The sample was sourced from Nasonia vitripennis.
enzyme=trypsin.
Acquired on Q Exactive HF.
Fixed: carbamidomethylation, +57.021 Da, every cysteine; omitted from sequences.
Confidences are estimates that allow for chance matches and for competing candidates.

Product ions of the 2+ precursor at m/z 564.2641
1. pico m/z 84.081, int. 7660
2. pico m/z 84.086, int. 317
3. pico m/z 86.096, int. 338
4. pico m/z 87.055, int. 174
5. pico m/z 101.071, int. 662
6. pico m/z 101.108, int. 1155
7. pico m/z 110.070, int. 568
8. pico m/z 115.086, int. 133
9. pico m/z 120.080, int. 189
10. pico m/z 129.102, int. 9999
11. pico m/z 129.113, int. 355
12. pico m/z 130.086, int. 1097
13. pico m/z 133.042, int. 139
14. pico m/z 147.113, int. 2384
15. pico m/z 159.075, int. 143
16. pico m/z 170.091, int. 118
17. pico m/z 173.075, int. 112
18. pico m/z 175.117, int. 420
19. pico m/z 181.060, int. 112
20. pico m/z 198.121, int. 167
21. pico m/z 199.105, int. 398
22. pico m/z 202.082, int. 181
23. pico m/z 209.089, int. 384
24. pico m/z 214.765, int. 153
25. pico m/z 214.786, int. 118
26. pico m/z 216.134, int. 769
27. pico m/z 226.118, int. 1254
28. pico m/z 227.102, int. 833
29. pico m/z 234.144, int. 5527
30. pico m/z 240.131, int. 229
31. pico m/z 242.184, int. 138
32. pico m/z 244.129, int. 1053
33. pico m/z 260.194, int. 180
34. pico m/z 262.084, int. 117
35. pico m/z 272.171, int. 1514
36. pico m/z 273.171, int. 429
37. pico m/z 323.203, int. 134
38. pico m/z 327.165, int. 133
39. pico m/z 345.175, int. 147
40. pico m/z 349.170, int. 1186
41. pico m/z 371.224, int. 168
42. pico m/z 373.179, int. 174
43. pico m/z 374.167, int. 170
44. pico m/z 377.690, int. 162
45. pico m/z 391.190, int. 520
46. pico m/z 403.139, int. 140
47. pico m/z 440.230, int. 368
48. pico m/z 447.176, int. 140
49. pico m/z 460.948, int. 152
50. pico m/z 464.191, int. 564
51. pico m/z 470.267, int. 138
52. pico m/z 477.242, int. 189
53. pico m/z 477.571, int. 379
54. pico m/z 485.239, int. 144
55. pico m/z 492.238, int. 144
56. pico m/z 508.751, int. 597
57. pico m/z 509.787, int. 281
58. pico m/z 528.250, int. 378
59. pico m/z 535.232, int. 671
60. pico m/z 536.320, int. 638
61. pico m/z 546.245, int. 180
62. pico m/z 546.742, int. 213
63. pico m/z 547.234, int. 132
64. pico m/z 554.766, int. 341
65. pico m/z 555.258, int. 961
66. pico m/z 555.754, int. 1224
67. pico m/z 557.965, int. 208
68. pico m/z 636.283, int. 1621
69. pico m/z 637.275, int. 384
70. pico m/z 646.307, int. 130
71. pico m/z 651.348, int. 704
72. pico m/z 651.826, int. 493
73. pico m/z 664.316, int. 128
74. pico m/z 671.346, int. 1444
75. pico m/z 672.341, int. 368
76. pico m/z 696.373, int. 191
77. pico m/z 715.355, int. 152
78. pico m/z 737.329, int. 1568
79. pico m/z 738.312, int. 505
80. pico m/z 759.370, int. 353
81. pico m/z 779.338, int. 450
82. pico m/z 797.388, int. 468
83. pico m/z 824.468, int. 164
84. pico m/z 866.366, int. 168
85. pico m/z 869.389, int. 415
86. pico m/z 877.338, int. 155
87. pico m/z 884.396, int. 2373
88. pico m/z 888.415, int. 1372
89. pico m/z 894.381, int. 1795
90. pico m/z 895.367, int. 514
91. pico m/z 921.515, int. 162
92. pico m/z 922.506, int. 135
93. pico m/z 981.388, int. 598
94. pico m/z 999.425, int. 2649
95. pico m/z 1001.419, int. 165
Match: KDFTTADDSK
Confidence: secure
Formula: C47H74N12O20
Calculated mass: 1126.5142 Da
Mass error: -0.5 ppm
Bond coverage: 8 of 9
Fragment assignments:
84.08 → Imm-K-NH3
101.11 → a1
120.08 → Imm-F
129.10 → y1-H2O
130.09 → y1-NH3
147.11 → y1
216.13 → a2
226.12 → b2-H2O
227.10 → b2-NH3
234.14 → y2
244.13 → b2
349.17 → y3
374.17 → b3-NH3
535.23 → y5
555.26 → p-H2O++
555.75 → p-NH3++
636.28 → y6
737.33 → y7
884.40 → y8
894.38 → b8
999.43 → y9